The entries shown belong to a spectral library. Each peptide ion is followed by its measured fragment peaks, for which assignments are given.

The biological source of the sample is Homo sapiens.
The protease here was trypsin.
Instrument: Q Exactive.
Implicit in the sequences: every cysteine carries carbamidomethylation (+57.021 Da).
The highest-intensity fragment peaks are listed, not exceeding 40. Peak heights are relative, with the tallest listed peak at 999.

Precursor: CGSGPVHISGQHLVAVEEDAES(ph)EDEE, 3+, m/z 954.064
[374.125,100]
[425.132,157]
[443.137,93]
[514.173,105]
[595.273,143]
[600.276,69] "b12-H2O 2+"
[609.278,563] "b12 2+"
[651.820,288]
[665.820,739] "b13 2+"
[695.297,95] "b7"
[701.350,97]
[715.351,688] "b14 2+"
[729.450,71]
[742.366,151] "b15-NH3 2+"
[750.866,879] "b15 2+"
[791.038,69]
[800.405,455] "b16 2+"
[805.393,72]
[823.699,126]
[829.366,118]
[855.493,751]
[864.926,431] "b17 2+"
[889.432,112]
[895.424,130]
[904.932,279]
[921.750,74]
[929.443,266] "b18 2+"
[959.461,182]
[967.451,149]
[978.453,180] "b19-NH3 2+"
[986.962,999] "b19 2+"
[1014.473,76]
[1022.477,716] "b20 2+"
[1080.485,372] "b11"
[1087.497,323]
[1122.009,97]
[1234.547,164]
[1243.538,495] "b24-H3PO4 2+"
[1308.083,246]
[1429.698,254] "b14"
Confidence: 99%